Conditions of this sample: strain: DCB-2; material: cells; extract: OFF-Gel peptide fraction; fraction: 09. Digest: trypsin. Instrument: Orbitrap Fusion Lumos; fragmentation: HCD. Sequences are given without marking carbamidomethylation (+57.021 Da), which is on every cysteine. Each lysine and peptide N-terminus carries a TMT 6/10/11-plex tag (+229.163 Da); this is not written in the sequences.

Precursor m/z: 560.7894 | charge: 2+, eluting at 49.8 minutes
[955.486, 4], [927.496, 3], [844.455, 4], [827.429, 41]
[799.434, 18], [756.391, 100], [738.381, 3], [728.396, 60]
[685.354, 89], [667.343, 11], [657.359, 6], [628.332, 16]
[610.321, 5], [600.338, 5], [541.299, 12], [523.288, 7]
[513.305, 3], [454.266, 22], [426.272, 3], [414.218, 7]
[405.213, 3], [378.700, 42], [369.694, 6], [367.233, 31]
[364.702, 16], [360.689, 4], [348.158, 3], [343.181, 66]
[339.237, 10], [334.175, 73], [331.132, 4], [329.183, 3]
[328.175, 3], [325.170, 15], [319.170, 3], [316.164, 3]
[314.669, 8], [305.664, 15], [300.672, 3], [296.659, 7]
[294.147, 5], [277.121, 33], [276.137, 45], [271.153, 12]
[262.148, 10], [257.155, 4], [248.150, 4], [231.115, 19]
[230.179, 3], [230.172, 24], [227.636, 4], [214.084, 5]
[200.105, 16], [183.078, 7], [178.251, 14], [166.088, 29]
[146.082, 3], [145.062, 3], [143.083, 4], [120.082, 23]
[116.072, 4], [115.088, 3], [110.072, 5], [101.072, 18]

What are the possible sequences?
HSSSGAAQF - firm

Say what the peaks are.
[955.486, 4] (b_8), [927.496, 3] (a_8), [844.455, 4] (n/a), [827.429, 41] (b_7)
[799.434, 18] (a_7), [756.391, 100] (b_6), [738.381, 3] (b_6-H2O), [728.396, 60] (a_6)
[685.354, 89] (b_5), [667.343, 11] (b_5-H2O), [657.359, 6] (a_5), [628.332, 16] (b_4)
[610.321, 5] (b_4-H2O), [600.338, 5] (a_4), [541.299, 12] (b_3), [523.288, 7] (b_3-H2O)
[513.305, 3] (a_3), [454.266, 22] (b_2), [426.272, 3] (a_2), [414.218, 7] (b_7^2)
[405.213, 3] (b_7-H2O^2), [378.700, 42] (b_6^2), [369.694, 6] (b_6-H2O^2), [367.233, 31] (b_1)
[364.702, 16] (n/a), [360.689, 4] (n/a), [348.158, 3] (y_3-NH3), [343.181, 66] (b_5^2)
[339.237, 10] (a_1), [334.175, 73] (b_5-H2O^2), [331.132, 4] (n/a), [329.183, 3] (n/a)
[328.175, 3] (n/a), [325.170, 15] (n/a), [319.170, 3] (n/a), [316.164, 3] (n/a)
[314.669, 8] (b_4^2), [305.664, 15] (b_4-H2O^2), [300.672, 3] (n/a), [296.659, 7] (n/a)
[294.147, 5] (y_2), [277.121, 33] (y_2-NH3), [276.137, 45] (y_2-H2O), [271.153, 12] (n/a)
[262.148, 10] (n/a), [257.155, 4] (n/a), [248.150, 4] (n/a), [231.115, 19] (n/a)
[230.179, 3] (n/a), [230.172, 24] (intact tag), [227.636, 4] (n/a), [214.084, 5] (n/a)
[200.105, 16] (int. AQ), [183.078, 7] (n/a), [178.251, 14] (n/a), [166.088, 29] (y_1)
[146.082, 3] (n/a), [145.062, 3] (int. SG), [143.083, 4] (int. AA), [120.082, 23] (F immonium)
[116.072, 4] (n/a), [115.088, 3] (int. AA-CO), [110.072, 5] (H immonium), [101.072, 18] (Q immonium)

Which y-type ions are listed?
y1 and y2.

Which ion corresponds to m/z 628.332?
m/z 628.332 is assigned as b_4, that is, the first 4 residues (HSSS), charge 1+.

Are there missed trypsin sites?
Missed sites: 0.

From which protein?
Aspartate carbamoyltransferase catalytic subunit (pyrB, B8FT13), residues 109 to 117.